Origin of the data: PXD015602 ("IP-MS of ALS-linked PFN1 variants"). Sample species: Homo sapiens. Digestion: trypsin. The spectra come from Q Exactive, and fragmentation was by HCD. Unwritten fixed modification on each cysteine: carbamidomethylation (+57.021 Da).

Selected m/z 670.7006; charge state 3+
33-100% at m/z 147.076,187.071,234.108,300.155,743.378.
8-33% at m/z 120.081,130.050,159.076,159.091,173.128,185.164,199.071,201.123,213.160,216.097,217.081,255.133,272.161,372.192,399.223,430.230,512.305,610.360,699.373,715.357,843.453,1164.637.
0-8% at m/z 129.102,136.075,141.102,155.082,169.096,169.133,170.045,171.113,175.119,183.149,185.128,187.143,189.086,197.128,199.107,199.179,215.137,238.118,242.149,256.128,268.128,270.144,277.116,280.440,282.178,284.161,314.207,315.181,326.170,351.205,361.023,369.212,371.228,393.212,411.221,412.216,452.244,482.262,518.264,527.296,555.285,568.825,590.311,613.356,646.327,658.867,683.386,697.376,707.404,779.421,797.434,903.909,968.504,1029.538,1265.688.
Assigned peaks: 147.076: y1 +Q; 234.108: y2 +S; 430.230: y4 +PV; 843.453: y8; 1029.538: y9 +W; 699.373: y13^2; 187.071: b2 +DA; 300.155: b3 +L; 399.223: b4 +V; 512.305: b5 +L; 613.356: b6 +T; 130.050: y1-17; 216.097: y2-18; 217.081: y2-17; 412.216: y4-18; 797.434: y15-18^2; 159.076: a2; 272.161: a3; 371.228: a4; 141.102: int PA-28; 169.096: int PA; 169.133: int PV-28; 171.113: int TP-28; 173.128: int SL-28; 185.128: int AL; 185.164: int LV-28; 187.143: int LT-28; 197.128: int PV; 199.107: int TP; 201.123: int SL; 213.160: int LV; 215.137: int LT; 238.118: int PAS-18; 256.128: int PAS; 270.144: int TPA; 284.161: int SPV; 314.207: int VLT; 369.212: int PASL; 159.091: immonium W
Likeliest peptide: DALVLTPASLWK[Methyl]PSSPVSQ [30%]